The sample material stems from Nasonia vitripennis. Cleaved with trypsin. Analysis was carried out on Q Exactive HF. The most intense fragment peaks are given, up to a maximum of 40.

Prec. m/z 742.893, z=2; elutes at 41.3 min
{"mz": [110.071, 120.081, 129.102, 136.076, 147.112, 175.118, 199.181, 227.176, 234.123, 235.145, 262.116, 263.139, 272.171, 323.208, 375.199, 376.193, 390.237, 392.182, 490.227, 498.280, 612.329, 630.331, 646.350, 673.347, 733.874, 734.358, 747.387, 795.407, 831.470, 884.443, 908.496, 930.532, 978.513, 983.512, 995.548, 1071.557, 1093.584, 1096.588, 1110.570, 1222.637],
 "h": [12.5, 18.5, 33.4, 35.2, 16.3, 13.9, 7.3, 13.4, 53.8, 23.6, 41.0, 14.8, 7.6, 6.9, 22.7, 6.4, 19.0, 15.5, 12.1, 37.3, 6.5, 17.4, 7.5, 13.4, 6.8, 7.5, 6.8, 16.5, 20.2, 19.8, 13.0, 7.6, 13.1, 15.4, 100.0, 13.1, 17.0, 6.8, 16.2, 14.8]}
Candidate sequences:
1. NFLDPPKPVESNK [90%]
Chemical formula: C67H105N17O21 | Explained intensity: 55% | From protein: Cystathionine beta-synthase (100115316, A0A7M7GAW2) | Residues: 356-368 | Residues the ladder does not order: N1-F2, P5-K7, P8-N12
Peaks accounted for: 147.112 y1, 673.347 y6, 995.548 y9, 498.280 y9 2+, 1110.570 y10, 612.329 y11 2+, 262.116 b2, 375.199 b3, 490.227 b4, 129.102 y1-H2O, 978.513 y9-NH3, 795.407 b7-NH3, 234.123 a2, 733.874 prec-H2O 2+, 323.208 int. PPK, 120.081 imm F